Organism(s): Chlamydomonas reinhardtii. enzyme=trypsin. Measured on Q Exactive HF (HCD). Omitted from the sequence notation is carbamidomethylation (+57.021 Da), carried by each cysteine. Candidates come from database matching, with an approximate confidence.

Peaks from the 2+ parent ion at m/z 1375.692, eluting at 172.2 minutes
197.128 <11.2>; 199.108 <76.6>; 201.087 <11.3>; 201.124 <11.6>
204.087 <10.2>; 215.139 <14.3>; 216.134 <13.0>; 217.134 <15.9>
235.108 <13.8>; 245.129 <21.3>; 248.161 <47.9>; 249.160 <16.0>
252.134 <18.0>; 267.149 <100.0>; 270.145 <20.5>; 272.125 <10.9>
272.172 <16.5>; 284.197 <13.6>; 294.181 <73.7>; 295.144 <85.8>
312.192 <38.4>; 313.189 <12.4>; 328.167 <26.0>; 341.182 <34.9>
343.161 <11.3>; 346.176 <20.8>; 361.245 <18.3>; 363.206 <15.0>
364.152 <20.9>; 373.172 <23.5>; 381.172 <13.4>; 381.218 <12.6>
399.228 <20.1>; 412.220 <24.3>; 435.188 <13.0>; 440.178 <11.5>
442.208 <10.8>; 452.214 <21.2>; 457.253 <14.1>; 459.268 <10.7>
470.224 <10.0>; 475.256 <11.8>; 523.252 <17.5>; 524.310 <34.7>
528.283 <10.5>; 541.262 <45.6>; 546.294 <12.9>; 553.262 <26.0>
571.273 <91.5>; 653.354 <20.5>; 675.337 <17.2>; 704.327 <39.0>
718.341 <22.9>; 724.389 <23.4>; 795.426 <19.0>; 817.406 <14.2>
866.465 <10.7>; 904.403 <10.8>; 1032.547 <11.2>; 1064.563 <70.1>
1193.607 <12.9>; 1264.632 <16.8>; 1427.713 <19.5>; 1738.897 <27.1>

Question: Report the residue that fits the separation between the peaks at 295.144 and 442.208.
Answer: Observed 147.064, residue mass 147.068, matched to phenylalanine (F).

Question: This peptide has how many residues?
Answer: 25 amino acid residues.

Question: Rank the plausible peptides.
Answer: FFFPTLSGDPTIYAEPTAAAEYITK
Confidence: 0.99

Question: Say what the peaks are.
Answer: 248.161 (y2), 252.134 (internal PTA-H2O), 267.149 (a2), 270.145 (internal PTA), 272.125 (internal AAE), 294.181 (internal PTL-H2O), 295.144 (b2), 312.192 (internal PTL), 328.167 (internal FPT-H2O), 341.182 (internal PTAA), 343.161 (internal AAAE), 346.176 (internal FPT), 361.245 (y3), 364.152 (internal YAE), 373.172 (internal LSGD), 399.228 (internal PTLS), 412.220 (internal PTAAA), 435.188 (internal AAEY), 442.208 (b3), 475.256 (internal PTIY), 524.310 (y4), 541.262 (internal PTAAAE), 546.294 (internal PTIYA), 571.273 (internal PTLSGD), 653.354 (y5), 675.337 (internal PTIYAE), 724.389 (y6), 795.426 (y7), 866.465 (y8), 1064.563 (y10), 1193.607 (y11), 1264.632 (y12), 1427.713 (y13), 1738.897 (y16)